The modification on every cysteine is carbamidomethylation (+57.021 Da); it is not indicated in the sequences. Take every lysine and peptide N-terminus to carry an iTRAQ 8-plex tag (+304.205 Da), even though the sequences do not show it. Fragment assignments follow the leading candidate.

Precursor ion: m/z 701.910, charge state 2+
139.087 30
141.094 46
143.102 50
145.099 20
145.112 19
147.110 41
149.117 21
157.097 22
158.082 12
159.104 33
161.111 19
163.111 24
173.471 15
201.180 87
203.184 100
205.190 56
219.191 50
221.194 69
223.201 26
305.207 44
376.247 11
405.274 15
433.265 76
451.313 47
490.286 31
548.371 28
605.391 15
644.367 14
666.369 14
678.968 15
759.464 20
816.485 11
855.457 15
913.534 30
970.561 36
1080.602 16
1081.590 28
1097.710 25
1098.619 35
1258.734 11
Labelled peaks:
| m/z | ion |
|---|---|
| 451.31 | y1 +K |
| 548.37 | y2 +P |
| 605.39 | y3 +G |
| 759.46 | y5 +PG |
| 816.49 | y6 +G |
| 913.53 | y7 +P |
| 970.56 | y8 +G |
| 433.27 | b1 +Q |
| 490.29 | b2 +G |
| 644.37 | b4 +PG |
| 855.46 | b7 +PGG |
| 405.27 | a1 |
Hits:
1. QGPGPGGPK (prob. 99%)
Modified residues: only the fixed ones; Chemical formula: C48[13C]14H103N17[15N]2O17; Intensity explained: 27%; Bonds covered: 7 of 8; Order taken from the database: P5-G6

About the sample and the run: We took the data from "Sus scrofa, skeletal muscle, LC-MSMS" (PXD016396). The sample was prepared from Sus scrofa domesticus. Sample details: run type: fraction series; strain: Duroc x Landrace x Large White crossbred; material: longissimus dorsi skeletal muscle; multiplexed diets: control (1.31% lysine), lysine deficiency (0.83% lysine), lysine rescue, pooled reference; fraction: 10. The proteins underwent trypsin digestion. Spectra were recorded on Orbitrap Fusion using HCD fragmentation.